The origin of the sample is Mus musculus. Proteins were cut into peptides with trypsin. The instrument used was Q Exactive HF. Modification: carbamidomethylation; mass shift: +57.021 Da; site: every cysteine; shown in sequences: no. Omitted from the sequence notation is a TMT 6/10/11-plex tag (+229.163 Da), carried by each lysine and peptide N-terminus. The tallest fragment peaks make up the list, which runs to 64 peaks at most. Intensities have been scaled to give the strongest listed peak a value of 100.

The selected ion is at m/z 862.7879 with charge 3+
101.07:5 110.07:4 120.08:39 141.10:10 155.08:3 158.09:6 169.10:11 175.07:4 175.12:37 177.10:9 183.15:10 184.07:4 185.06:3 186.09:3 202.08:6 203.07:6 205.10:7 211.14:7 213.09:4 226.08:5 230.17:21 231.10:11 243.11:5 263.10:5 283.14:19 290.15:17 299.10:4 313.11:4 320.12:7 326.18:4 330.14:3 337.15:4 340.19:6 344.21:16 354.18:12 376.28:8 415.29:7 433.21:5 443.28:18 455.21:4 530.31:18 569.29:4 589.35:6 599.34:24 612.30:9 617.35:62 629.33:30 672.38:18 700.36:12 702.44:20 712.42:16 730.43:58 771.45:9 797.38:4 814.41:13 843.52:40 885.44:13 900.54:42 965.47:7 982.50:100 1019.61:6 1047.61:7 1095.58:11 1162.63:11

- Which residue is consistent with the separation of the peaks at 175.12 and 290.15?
  Peak-to-peak difference 115.03; matches aspartate (D), residue mass 115.03.

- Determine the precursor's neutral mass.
  Neutral mass = 3 × (m/z − 1.00728) = 2585.342 Da.

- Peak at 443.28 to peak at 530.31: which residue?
  The peaks are 87.03 apart, matching serine (S) with residue mass 87.03.

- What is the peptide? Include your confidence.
  1) NVSSILGFDSNQLPANAPIEDR 99%

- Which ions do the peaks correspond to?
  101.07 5 Imm-Q
110.07 4 none
120.08 39 Imm-F
141.10 10 internal PA-CO
155.08 3 none
158.09 6 y1-NH3+
169.10 11 internal PA
175.07 4 internal SS
175.12 37 y1+
177.10 9 internal GF-CO
183.15 10 internal LP-CO
184.07 4 internal SN-H2O
185.06 3 internal DS-H2O
186.09 3 internal AN
202.08 6 internal SN
203.07 6 internal DS
205.10 7 internal GF
211.14 7 internal LP
213.09 4 none
226.08 5 none
230.17 21 cleaved tag
231.10 11 none
243.11 5 internal NQ
263.10 5 internal FD
283.14 19 internal PAN
290.15 17 y2+
299.10 4 none
313.11 4 none
320.12 7 internal GFD
326.18 4 none
330.14 3 internal SNQ
337.15 4 none
340.19 6 internal PIE
344.21 16 b1+
354.18 12 internal PANA
376.28 8 none
415.29 7 a2+
433.21 5 internal LGFD
443.28 18 b2+
455.21 4 internal PIED
530.31 18 b3+
569.29 4 none
589.35 6 a4+
599.34 24 b4-H2O+
612.30 9 y5-NH3+
617.35 62 b4+
629.33 30 y5+
672.38 18 none
700.36 12 y6+
702.44 20 a5+
712.42 16 b5-H2O+
730.43 58 b5+
771.45 9 none
797.38 4 y7-NH3+
814.41 13 y7+
843.52 40 b6+
885.44 13 y8+
900.54 42 b7+
965.47 7 y9-NH3+
982.50 100 y9+
1019.61 6 a8+
1047.61 7 b8+
1095.58 11 y10+
1162.63 11 b9+